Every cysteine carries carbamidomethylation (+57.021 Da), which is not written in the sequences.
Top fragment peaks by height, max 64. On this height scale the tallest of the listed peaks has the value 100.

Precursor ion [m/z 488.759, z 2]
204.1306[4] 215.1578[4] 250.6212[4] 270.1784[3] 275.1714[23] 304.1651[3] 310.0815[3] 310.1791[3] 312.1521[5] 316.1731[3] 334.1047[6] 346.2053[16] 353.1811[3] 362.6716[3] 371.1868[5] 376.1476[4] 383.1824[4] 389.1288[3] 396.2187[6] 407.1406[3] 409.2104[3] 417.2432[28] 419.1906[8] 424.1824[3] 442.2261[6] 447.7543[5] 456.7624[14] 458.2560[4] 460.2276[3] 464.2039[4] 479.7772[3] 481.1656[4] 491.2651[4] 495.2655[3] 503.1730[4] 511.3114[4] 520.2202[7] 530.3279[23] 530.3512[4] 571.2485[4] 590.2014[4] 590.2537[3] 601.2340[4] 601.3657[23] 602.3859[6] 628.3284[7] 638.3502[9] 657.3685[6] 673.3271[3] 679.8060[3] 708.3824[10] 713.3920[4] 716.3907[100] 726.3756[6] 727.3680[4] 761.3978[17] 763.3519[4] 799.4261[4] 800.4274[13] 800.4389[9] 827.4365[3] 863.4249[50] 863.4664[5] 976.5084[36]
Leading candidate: LM[+15.9949]DALAAAGK
Confidence in the match: 99%
Also possible: n/a
Chemical formula: C41H73N11O14S | Matched intensity: 60% | Source protein: Electron transfer flavoprotein subunit alpha (CCNA_00763, A0A0H3C7R1) | Residues: 304-313 | Species: Caulobacter vibrioides | Measured neutral mass: 975.503 Da | Specificity: one end was not made by the enzyme
Assignments:
m/z 716.3907: y8
m/z 863.4249: y9
m/z 976.5084: p
m/z 417.2432: y5
m/z 530.3279: y6
m/z 601.3657: y7
m/z 275.1714: y3
m/z 346.2053: y4
m/z 456.7624: p-CH4SO 2+
m/z 638.3502: b7-CH4SO
m/z 334.1047: int M[+15.9949]DA
m/z 312.1521: b3-CH4SO
m/z 204.1306: y2
m/z 799.4261: y9-CH4SO
m/z 376.1476: b3

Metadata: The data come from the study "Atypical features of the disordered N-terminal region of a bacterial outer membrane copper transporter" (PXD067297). The analysed material came from Caulobacter vibrioides NA1000. Sample details: strain: NA1000; medium: PYE. Proteolysis: trypsin. Acquisition was done on timsTOF Pro.